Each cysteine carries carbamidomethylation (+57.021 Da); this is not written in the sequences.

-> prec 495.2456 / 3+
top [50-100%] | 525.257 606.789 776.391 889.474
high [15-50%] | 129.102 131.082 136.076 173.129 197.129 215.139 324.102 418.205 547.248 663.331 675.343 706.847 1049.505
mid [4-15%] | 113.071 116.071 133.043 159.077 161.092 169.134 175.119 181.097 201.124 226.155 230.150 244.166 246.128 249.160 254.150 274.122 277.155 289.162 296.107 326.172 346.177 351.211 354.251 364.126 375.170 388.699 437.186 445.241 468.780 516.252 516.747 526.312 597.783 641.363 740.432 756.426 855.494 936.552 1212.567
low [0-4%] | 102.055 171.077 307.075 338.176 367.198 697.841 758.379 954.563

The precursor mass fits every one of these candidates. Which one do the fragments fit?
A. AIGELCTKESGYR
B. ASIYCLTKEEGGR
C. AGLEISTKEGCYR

B fits best.

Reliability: 99%
Assignments:
606.789  y10++
776.391  y7
889.474  y8
525.257  y9++
1049.505  y9
136.076  imm(Y)
547.248  y5
675.343  y6
663.331  y11++
706.847  y12++
324.102  internal YC
173.129  internal SI-CO
197.129  internal LT-H2O
131.082  a2
418.205  y4
215.139  internal LT
249.160  internal IY-CO
289.162  y3
159.077  b2
1212.567  y10
246.128  internal CL-CO
437.186  internal IYC
445.241  y8++
254.150  b3-H2O
516.252  y9-H2O++
597.783  y10-H2O++
388.699  y7++
201.124  internal SI
516.747  y9-NH3++
133.043  imm(C(cam))
230.150  internal TK
296.107  internal YC-CO
244.166  a3
274.122  internal CL
375.170  internal CLT
175.119  y1
277.155  internal IY
338.176  y6++
697.841  y12-H2O++
758.379  y7-H2O
102.055  imm(E)